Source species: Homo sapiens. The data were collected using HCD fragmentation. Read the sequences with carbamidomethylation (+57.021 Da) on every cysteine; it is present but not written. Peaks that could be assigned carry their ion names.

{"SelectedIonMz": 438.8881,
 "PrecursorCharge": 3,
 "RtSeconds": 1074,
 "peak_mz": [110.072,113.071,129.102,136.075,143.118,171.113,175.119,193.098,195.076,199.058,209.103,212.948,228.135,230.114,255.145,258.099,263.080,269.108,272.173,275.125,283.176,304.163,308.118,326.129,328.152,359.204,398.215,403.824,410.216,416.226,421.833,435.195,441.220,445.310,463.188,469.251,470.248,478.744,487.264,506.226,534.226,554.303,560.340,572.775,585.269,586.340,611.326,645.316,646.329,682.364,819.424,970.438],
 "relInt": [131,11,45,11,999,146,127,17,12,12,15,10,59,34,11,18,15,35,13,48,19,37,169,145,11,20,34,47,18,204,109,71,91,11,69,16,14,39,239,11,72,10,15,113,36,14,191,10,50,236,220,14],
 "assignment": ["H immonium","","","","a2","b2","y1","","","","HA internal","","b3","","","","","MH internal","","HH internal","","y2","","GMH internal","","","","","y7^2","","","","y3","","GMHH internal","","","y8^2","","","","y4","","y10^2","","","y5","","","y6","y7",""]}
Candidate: GIGMHHAGLHER
Conf.: 99%
Mods: none; Formula: C55H87N21O15S; Precursor error: +1.0 ppm; Bonds covered: 10 of 11; Protein match: Activating signal cointegrator 1 complex subunit 3 (ASCC3, Q8N3C0); Residues: 1615-1626; Precursor neutral mass: 1313.642 Da; Residues whose order the peaks leave open: G1-I2